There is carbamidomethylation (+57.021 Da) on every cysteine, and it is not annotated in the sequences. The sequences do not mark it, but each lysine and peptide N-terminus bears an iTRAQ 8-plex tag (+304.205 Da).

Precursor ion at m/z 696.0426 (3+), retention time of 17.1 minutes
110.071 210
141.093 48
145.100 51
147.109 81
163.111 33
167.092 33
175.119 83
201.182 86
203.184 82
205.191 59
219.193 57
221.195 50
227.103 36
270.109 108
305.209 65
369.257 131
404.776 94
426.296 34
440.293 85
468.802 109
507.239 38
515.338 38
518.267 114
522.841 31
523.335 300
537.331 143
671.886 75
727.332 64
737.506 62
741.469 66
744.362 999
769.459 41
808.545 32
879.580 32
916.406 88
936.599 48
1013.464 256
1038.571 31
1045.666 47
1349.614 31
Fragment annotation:
- 175.119: y1 +R
- 518.267: y4 +SQQ
- 744.362: y6 +PE
- 916.406: y8 +GD
- 1013.464: y9 +P
- 507.239: y9++
- 1349.614: y13
- 737.506: b1 +K
- 369.257: b1++
- 808.545: b2 +A
- 404.776: b2++
- 879.580: b3 +A
- 440.293: b3++
- 936.599: b4 +G
- 468.802: b4++
- 537.331: b5++ +H
- 671.886: b8++ +PGD
- 727.332: y6-NH3
- 227.103: internal PE
- 270.109: internal PGD
- 110.071: immonium H
- 305.209: tag ion
What it could be:
1. KAAGHPGDPESQQR, probability 0.99
Mods: only the fixed ones
Formula: C74[13C]14H144N28[15N]2O28
Monoisotopic mass: 2085.1177 Da
Precursor error: -5.6 ppm
Explained intensity: 71%
Backbone bonds with an ion: 9 of 13
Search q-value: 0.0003
Neutral mass: 2085.106 Da
Residues the ladder does not order: G7-D8, P9-E10, S11-Q13

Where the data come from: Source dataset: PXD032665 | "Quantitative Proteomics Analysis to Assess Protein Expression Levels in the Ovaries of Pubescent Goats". The sample was obtained from Capra hircus. Conditions of this sample: strain: Anhui white goat; material: ovary; itraq mix: prepubertal and pubertal ovaries. Protein digestion was performed with trypsin. Analysis was carried out on Q Exactive HF.